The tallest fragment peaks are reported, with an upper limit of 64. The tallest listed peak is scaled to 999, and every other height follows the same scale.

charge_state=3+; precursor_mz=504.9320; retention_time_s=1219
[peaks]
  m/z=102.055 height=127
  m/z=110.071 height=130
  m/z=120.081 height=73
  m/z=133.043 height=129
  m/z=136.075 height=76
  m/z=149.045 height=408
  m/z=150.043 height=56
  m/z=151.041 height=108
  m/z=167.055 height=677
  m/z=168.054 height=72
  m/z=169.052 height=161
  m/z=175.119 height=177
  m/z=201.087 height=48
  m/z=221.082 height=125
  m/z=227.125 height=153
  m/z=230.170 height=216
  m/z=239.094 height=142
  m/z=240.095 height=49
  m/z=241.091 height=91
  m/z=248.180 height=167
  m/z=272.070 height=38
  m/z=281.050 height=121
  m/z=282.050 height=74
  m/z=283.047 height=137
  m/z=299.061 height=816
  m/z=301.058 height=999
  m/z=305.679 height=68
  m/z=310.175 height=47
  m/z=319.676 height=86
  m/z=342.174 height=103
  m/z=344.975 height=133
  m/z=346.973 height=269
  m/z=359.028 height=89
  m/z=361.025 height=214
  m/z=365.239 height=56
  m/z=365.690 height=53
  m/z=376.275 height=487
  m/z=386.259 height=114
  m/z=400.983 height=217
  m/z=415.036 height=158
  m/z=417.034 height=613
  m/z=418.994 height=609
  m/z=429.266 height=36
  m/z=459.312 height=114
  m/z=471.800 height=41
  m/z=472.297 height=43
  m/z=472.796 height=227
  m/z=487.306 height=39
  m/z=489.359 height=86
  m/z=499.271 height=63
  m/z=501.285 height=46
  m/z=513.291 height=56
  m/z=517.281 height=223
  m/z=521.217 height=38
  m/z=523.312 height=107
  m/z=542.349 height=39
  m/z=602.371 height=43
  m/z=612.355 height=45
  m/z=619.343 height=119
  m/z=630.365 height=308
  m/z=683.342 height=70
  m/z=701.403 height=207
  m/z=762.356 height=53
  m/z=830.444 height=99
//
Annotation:
mz,ion
376.275,y1 +K(tmt)
523.312,y2 +M(ox)
683.342,y3 +C(cam)
342.174,y3 2+
517.281,b3 +(tmt)-EAS
630.365,b4 +L
701.403,b5 +A
830.444,b6 +E
459.312,y2-CH4SO
619.343,y3-CH4SO
310.175,y3-CH4SO 2+
499.271,b3-H2O
612.355,b4-H2O
602.371,a4
102.055,imm E
133.043,imm C(cam)
230.170,intact tag
Likeliest peptide: (tmt)-EASLAEC(cam)M(ox)K(tmt)
Match probability: 99%
Modified residues: a TMT 6/10/11-plex tag on the N-terminus, carbamidomethylation on C7, oxidation on M8 and a TMT 6/10/11-plex tag on K9
Elemental formula: C57[13C]8H111N13[15N]2O21S2
Monoisotopic mass: 1511.7729 Da
Precursor mass error: +0.8 ppm
Share of listed intensity explained: 23%
Backbone bonds with an ion: 6 of 8
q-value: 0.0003
Measured neutral mass: 1511.774 Da
Order not fixed by the main ion series: E1-S3

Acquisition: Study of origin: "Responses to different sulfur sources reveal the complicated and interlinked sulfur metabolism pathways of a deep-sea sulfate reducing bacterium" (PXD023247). The sample is from Oceanidesulfovibrio marinus. Sample details: run type: fraction series; strain: CS1; material: cells. Cleaved with trypsin. Measured on Q Exactive Plus (HCD).